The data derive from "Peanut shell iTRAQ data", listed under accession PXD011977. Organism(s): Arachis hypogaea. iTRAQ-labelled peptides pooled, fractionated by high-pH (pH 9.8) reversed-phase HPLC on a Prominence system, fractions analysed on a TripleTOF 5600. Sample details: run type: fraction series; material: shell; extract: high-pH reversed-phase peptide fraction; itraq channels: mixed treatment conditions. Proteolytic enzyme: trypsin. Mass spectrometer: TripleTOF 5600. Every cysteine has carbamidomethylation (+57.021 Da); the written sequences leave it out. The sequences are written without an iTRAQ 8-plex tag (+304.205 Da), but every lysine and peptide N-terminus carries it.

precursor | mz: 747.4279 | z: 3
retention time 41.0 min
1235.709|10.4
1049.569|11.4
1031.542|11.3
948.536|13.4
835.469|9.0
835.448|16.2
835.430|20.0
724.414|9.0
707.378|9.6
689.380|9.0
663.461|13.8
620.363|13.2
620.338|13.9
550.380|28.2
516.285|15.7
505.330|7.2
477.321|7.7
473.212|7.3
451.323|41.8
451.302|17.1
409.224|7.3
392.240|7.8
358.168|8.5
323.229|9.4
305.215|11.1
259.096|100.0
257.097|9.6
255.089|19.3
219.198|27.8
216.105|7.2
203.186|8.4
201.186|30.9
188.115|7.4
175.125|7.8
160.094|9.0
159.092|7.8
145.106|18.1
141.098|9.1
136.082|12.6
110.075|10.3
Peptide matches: {"SLDSQITALSQEIVK": "99%"}
Molecular formula: C84[13C]14H170N24[15N]2O32 | Calculated monoisotopic mass: 2239.2885 Da | Explained intensity: 28% | Bond coverage: 10 of 14 | Observed mass: 2239.262 Da | Order not fixed by the main ion series: A8-E12
Peak annotations:
1235.709|10.4 = ?
1049.569|11.4 = b7
1031.542|11.3 = ?
948.536|13.4 = b6
835.469|9.0 = ?
835.448|16.2 = b5
835.430|20.0 = ?
724.414|9.0 = ?
707.378|9.6 = b4
689.380|9.0 = b4-H2O
663.461|13.8 = y3
620.363|13.2 = b3
620.338|13.9 = ?
550.380|28.2 = y2
516.285|15.7 = ?
505.330|7.2 = b2
477.321|7.7 = ?
473.212|7.3 = ?
451.323|41.8 = y1
451.302|17.1 = ?
409.224|7.3 = ?
392.240|7.8 = b1
358.168|8.5 = ?
323.229|9.4 = ?
305.215|11.1 = ?
259.096|100.0 = ?
257.097|9.6 = ?
255.089|19.3 = ?
219.198|27.8 = ?
216.105|7.2 = ?
203.186|8.4 = ?
201.186|30.9 = ?
188.115|7.4 = ?
175.125|7.8 = ?
160.094|9.0 = ?
159.092|7.8 = ?
145.106|18.1 = ?
141.098|9.1 = ?
136.082|12.6 = ?
110.075|10.3 = ?